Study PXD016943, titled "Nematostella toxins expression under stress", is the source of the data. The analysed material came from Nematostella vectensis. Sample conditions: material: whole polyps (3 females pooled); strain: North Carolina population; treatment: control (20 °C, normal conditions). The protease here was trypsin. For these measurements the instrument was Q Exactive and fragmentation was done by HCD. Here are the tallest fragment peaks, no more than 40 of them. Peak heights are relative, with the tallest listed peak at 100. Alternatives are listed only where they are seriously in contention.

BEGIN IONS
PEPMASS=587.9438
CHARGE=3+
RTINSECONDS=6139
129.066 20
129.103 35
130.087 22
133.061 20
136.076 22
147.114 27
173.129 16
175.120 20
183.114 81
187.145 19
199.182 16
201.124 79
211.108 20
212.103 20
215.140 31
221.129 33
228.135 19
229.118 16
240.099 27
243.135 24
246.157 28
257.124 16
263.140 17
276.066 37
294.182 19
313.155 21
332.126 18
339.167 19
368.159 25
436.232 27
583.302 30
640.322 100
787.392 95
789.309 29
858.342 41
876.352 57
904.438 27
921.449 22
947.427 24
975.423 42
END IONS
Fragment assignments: 175.120 = y1 | 436.232 = y3 | 583.302 = y4 | 640.322 = y5 | 787.392 = y6 | 876.352 = b7 | 975.423 = b8 | 858.342 = b7-H2O | 947.427 = a8
Candidate peptides:
1. RVC[+57.0215]EEDSVFGFFNR (very strong)
Modified residues: carbamidomethylation on C3
Precursor error: +8.8 ppm
Explained intensity: 35%
Cleavages seen: 6 of 13
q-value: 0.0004
Source protein: Uncharacterized protein (NEMVEDRAFT_v1g175175, A7SWZ6)
Residues: 149-162
Taxon: Nematostella vectensis
Measured neutral mass: 1760.810 Da
Stretches of unproven order: R1-S7, F12-N13